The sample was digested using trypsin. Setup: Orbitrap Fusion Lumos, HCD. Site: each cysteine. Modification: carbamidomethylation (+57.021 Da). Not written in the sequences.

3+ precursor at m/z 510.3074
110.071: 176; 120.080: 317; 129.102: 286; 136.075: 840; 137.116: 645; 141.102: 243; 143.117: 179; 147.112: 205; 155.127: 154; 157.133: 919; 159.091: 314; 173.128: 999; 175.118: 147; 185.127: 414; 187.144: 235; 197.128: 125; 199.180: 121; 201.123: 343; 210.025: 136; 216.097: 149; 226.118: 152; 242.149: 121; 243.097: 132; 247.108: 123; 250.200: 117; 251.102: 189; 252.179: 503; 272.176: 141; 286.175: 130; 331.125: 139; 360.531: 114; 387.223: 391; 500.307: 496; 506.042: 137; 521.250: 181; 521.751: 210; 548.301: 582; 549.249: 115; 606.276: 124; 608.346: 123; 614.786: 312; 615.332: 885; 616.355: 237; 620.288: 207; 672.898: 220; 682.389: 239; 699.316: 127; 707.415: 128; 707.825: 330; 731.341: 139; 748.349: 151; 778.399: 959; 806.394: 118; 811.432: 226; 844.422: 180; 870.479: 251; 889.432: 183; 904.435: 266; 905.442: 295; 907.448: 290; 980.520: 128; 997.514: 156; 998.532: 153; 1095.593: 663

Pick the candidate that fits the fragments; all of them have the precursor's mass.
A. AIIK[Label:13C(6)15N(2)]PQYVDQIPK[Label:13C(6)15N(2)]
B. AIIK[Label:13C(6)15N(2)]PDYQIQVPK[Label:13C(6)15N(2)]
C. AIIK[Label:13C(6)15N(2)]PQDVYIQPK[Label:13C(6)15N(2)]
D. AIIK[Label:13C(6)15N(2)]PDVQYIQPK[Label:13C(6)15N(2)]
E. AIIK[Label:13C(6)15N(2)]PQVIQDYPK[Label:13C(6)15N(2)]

Answer: A (AIIK[Label:13C(6)15N(2)]PQYVDQIPK[Label:13C(6)15N(2)]). b and y ion matches: 11 for A, 8 for B, 9 for C, 8 for D and 9 for E.

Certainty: 0.99
Fragment matches:
157.133 → a2
136.075 → immonium Y
1095.593 → y9
137.116 → y1-H2O
548.301 → y9²⁺
252.179 → y2
185.127 → b2
870.479 → y7
616.355 → y10²⁺
672.898 → y11²⁺
155.127 → y1
998.532 → y8
707.415 → y6
980.520 → y8-H2O
608.346 → y5